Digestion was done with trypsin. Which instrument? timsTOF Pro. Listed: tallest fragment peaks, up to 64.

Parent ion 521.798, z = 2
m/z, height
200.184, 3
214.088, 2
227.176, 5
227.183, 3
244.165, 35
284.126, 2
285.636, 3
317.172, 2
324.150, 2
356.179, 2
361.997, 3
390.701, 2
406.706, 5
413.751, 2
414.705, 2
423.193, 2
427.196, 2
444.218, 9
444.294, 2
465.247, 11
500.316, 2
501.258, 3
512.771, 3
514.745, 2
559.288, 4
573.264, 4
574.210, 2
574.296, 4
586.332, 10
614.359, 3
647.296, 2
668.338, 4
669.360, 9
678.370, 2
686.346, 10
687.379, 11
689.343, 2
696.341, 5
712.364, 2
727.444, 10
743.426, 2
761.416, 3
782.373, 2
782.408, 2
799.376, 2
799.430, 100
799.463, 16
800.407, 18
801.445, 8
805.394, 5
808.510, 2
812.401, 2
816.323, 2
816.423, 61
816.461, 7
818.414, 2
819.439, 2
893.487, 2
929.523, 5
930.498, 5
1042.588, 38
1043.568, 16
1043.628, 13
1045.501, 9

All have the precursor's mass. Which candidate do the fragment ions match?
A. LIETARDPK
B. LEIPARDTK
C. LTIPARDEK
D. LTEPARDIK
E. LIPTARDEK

Candidate A: LIETARDPK. Matched fragment ions of the b and y series: 6 for A, 2 for B, 1 for C, 1 for D and 3 for E.

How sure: near certain
Fragment assignments:
227.176,b2
244.165,y2
444.218,internal-TARD
586.332,y5
687.379,y6
782.408,b7-NH3
799.430,b7
816.423,y7
1042.588,p